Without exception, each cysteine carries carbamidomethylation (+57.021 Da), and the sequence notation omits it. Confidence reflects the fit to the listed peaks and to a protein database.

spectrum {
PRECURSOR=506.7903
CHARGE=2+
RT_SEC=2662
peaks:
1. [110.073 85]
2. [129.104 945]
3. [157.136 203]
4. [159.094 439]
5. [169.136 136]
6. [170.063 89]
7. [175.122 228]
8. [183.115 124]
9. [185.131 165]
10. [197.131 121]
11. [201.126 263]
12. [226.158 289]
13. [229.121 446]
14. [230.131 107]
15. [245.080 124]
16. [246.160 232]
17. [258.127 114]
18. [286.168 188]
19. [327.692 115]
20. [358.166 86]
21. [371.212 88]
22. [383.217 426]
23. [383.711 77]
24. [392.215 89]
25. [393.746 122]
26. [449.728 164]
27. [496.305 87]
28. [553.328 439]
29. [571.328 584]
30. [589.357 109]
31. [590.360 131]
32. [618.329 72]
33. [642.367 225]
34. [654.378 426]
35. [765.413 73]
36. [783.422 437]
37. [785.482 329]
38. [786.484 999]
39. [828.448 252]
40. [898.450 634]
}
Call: IAWAPVEAR
Assignment confidence: 0.99
PTMs: none
Molecular formula: C47H73N13O12
Calculated mass: 1011.5502 Da
Error: +15.7 ppm
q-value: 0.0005
Measured neutral mass: 1011.566 Da
Specificity: one end was not made by the enzyme
Fragment matches: 157.136 = a2 | 159.094 = W immonium | 175.122 = y1 | 185.131 = b2 | 246.160 = y2 | 286.168 = y5++ | 371.212 = b3 | 571.328 = y5 | 642.367 = y6 | 828.448 = y7

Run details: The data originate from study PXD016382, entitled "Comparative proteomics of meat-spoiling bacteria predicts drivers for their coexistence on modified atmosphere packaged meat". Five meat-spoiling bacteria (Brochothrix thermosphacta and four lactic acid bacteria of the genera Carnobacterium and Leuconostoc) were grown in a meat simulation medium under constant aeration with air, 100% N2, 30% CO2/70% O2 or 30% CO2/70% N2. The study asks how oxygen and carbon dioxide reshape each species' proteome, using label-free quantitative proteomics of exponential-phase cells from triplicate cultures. Enzyme: trypsin. Instrument = Q Exactive HF-X; fragmentation = HCD.